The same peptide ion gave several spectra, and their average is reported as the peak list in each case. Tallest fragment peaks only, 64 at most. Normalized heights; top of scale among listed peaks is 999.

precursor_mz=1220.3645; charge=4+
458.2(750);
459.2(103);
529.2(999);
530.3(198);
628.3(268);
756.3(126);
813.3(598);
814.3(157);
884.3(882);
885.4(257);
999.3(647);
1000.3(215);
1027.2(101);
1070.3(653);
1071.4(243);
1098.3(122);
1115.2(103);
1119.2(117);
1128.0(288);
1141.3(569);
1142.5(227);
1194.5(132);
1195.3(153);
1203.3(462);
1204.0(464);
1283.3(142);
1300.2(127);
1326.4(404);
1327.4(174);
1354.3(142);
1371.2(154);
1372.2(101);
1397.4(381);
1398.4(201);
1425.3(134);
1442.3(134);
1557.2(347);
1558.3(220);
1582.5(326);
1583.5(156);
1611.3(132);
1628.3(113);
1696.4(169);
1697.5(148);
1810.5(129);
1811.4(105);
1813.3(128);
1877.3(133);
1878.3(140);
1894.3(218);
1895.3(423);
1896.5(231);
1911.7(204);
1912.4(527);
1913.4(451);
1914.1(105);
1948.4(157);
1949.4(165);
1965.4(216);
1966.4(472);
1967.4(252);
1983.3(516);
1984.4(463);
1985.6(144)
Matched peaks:
- 458.2: y(4)
- 529.2: y(5)
- 628.3: y(6)
- 756.3: y(7)
- 813.3: y(8)
- 884.3: y(9)
- 999.3: y(10)
- 1070.3: y(11)
- 1141.3: y(12)
- 1326.4: y(14)
- 1397.4: y(15)
- 1582.5: y(17)
- 1696.4: y(18)
- 1810.5: y(19)
- 1911.7: y(20)
- 1194.5: y(13)-18
- 1128.0: y(24)(2+) or b(22)(2+)
- 459.2: y(4) isotope
- 530.3: y(5) isotope
- 814.3: y(8) isotope
- 885.4: y(9) isotope
- 1000.3: y(10) isotope
- 1071.4: y(11) isotope
- 1142.5: y(12) isotope
- 1327.4: y(14) isotope
- 1398.4: y(15) isotope
- 1583.5: y(17) isotope
- 1697.5: y(18) isotope
- 1811.4: y(19) isotope
Hits:
1) M(+15.99)KM(+15.99)TKLATLFLTATLSLASGAALAADSGAQTNNGQANAAADAGQVAPDAR 0.90
Mods: oxidation on M1 and oxidation on M3
Molecular formula: C204H341N61O73S2
Theoretical neutral mass: 4877.4288 Da
Intensity explained: 55%
Backbone bonds with an ion: 15 of 49
Protein match: Uncharacterized protein YbgS (ybgS, P0AAV6)
Order not shown by the fragments: M1-Q30, G34-Q35, N37-A38, P47-R50

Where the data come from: Taxonomy: Escherichia coli. The method of fragmentation was CID. The fragment scans are low resolution (about ±0.5 m/z).